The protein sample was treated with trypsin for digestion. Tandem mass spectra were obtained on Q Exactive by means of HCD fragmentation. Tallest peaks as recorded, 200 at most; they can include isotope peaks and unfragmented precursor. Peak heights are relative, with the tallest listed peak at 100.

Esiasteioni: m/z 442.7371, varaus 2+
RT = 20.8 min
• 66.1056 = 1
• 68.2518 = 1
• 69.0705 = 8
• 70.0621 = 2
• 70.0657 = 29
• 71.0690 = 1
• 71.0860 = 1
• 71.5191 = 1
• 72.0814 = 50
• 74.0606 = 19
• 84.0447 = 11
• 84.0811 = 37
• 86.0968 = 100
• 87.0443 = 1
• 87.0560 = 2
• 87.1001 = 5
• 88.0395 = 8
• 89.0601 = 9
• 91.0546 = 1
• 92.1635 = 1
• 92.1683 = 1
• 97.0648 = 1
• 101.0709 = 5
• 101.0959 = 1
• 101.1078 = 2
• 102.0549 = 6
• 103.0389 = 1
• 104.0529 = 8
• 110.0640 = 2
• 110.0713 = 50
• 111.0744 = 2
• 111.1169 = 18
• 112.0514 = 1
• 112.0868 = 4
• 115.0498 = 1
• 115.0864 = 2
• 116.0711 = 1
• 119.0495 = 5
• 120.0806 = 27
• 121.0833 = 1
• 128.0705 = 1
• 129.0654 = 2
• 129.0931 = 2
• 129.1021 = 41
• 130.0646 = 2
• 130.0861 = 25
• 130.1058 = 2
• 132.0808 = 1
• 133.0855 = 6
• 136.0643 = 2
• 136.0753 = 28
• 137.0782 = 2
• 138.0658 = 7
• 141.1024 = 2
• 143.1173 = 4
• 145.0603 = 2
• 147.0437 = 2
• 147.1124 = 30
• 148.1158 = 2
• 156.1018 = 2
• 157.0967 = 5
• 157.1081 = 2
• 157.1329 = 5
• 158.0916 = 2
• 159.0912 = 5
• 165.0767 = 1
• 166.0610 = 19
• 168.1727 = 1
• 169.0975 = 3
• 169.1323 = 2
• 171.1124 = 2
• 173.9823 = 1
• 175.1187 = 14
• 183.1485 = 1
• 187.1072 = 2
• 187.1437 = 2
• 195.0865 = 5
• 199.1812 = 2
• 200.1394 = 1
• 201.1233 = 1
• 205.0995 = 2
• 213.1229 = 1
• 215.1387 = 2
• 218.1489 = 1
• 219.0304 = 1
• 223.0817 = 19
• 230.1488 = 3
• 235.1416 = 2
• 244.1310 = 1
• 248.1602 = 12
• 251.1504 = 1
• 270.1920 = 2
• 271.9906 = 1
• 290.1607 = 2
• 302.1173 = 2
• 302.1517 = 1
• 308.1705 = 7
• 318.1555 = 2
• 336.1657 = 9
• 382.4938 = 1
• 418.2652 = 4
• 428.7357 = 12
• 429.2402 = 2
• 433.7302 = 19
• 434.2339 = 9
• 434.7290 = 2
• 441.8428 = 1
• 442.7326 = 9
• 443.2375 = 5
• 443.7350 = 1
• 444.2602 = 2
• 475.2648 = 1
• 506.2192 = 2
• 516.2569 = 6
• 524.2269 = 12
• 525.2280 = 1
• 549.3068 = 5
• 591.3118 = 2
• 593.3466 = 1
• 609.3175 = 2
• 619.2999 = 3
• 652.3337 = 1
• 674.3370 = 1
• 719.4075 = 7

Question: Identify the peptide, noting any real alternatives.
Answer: (+27.99)-HGIMGLTK [90%]

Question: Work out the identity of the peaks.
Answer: imm. T at 74.0606, imm. K-NH3 at 84.0811, imm. L/I at 86.0968, imm. L/I 13C at 87.1001, imm. K at 101.1078, imm. M at 104.0529, imm. H at 110.0713, imm. H 13C at 111.0744, y1-H2O at 129.1021, y1-NH3 at 130.0861, y1-H2O 13C at 130.1058, a1 at 138.0658, int. GI-CO at 143.1173, y1 at 147.1124, y1 13C at 148.1158, b1 at 166.0610, int. GI at 171.1124, int. LT-CO at 187.1437, a2 at 195.0865, y4-NH3²⁺ at 201.1233, int. LT at 215.1387, b2 at 223.0817, y2-H2O at 230.1488, y2 at 248.1602, int. GIM at 302.1517, a3 at 308.1705, b3-H2O at 318.1555, b3 at 336.1657, y4 at 418.2652, precursor-H2O²⁺ at 433.7302, precursor-H2O²⁺ 13C at 434.2339, precursor²⁺ at 442.7326, precursor²⁺ 13C at 443.2375, precursor²⁺ 13C2 at 443.7350, b5-H2O at 506.2192, b5 at 524.2269, b5 13C at 525.2280, y5 at 549.3068, b6-H2O at 619.2999, y7 at 719.4075